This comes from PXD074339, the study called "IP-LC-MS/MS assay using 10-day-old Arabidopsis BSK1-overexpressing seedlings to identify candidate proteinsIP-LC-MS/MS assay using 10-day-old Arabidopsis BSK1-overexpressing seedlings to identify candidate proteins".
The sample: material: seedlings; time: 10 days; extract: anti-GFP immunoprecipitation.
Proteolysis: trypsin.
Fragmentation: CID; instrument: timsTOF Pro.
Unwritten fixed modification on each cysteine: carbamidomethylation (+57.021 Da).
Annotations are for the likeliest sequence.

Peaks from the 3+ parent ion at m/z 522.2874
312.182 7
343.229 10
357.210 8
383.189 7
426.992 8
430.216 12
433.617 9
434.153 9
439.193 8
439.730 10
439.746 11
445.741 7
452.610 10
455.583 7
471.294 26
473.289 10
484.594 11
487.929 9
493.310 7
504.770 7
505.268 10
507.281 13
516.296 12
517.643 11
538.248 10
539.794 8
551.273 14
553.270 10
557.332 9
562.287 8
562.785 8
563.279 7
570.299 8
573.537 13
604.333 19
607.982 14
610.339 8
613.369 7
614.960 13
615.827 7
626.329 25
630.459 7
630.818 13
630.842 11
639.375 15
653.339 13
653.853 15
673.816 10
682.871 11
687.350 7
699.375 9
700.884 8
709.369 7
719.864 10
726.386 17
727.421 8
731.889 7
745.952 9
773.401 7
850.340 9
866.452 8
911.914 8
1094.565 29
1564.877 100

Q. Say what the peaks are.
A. 471.29 y4; 504.77 y8^2; 562.29 y9^2; 626.33 y10^2; 682.87 y11^2; 455.58 y11^3; 726.39 y12^2; 484.59 y12^3; 557.33 b5; 1094.57 b9; 653.34 b11^2; 357.21 y3-NH3; 553.27 y9-H2O^2; 562.79 y9^2 M+1

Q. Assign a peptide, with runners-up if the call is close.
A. LSIKDHERDPNLK
Reliability: near certain, 99%